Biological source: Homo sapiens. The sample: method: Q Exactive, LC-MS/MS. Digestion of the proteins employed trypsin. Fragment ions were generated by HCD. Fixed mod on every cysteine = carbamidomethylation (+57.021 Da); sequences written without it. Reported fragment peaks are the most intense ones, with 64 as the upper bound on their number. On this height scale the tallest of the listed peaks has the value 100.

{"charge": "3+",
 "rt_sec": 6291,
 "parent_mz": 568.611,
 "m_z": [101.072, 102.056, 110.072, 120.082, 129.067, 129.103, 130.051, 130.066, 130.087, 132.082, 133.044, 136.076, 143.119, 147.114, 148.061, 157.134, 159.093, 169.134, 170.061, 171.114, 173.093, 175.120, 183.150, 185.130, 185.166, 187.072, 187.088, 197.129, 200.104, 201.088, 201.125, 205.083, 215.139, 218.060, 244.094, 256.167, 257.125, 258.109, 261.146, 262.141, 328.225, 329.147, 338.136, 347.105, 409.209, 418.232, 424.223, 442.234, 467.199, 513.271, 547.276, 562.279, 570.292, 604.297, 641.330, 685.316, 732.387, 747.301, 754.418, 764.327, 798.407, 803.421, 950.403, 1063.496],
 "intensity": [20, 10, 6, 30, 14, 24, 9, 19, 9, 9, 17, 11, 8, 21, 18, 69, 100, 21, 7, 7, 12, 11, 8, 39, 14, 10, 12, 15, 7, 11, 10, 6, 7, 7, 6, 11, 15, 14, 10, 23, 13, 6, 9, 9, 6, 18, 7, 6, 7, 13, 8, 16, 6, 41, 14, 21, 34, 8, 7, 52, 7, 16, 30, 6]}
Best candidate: ALAEGAQIWCGEGVDK
Assignment confidence: 0.99
Theoretical neutral mass: 1702.7985 Da
Intensity explained: 65%
Cleavages seen: 12 of 15
From protein: 2-aminomuconic semialdehyde dehydrogenase (ALDH8A1, Q9H2A2)
Taxon: Homo sapiens
What each peak is:
- imm(Q), 101.072
- imm(E), 102.056
- int. GA, 129.067
- y1-H2O+, 129.103
- y1-NH3+, 130.087
- imm(C(cam)), 133.044
- y1+, 147.114
- a2+, 157.134
- imm(W), 159.093
- int. AE-CO, 173.093
- b2+, 185.130
- int. EG, 187.072
- int. AQ, 200.104
- int. AE, 201.088
- int. CG, 218.060
- int. GEG, 244.094
- b3+, 256.167
- int. GAQ, 257.125
- int. AEG, 258.109
- y2+, 262.141
- int. AEGA, 329.147
- int. CGE, 347.105
- y4+, 418.232
- b5-H2O+, 424.223
- b5+, 442.234
- y8-NH3++, 467.199
- b6+, 513.271
- y5+, 547.276
- y6+, 604.297
- b7+, 641.330
- y7-NH3+, 747.301
- b8+, 754.418
- y7+, 764.327
- y8+, 950.403
- y9+, 1063.496